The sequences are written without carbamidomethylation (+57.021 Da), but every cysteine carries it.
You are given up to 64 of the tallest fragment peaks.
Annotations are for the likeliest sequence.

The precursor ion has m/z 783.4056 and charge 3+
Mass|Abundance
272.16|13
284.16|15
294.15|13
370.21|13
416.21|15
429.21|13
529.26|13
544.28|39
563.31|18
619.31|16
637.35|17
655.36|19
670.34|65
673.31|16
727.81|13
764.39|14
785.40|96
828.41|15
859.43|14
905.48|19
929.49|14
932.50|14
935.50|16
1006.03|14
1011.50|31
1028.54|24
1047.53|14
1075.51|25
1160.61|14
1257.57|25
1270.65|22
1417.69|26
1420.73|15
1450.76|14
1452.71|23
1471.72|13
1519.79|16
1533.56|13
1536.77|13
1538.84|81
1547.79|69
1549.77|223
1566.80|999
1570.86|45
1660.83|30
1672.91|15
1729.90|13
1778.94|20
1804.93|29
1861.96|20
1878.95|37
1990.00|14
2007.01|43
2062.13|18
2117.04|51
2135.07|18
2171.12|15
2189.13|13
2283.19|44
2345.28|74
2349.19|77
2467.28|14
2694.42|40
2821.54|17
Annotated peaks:
- 294.15: y2
- 932.50: y7
- 1047.53: y8
- 1160.61: y9
- 637.35: y10++
- 1420.73: y11
- 1519.79: y12
- 416.21: b4
- 544.28: b5
- 1075.51: b10
- 1804.93: b16
- 529.26: b10-H2O++
First choice: KTDAQPTSVM(ox)LLDFIQHIM(ox)K
Conf.: 90%
Intensity explained: 8%
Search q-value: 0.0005
Protein: Serine/threonine-protein kinase ATR (Atr, Q9JKK8)
Residues: 58-77
Observed mass: 2347.195 Da

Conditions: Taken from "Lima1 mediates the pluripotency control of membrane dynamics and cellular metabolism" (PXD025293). Organism: Mus musculus. Sample details: treatment: proximity-dependent biotinylation of Lima1 interactors; extract: anti-biotin antibody enrichment of biotinylated peptides. enzyme=trypsin. What were the spectra measured on? timsTOF Pro. Processing: isotope clusters collapsed and converted to charge 1; other peaks left as measured.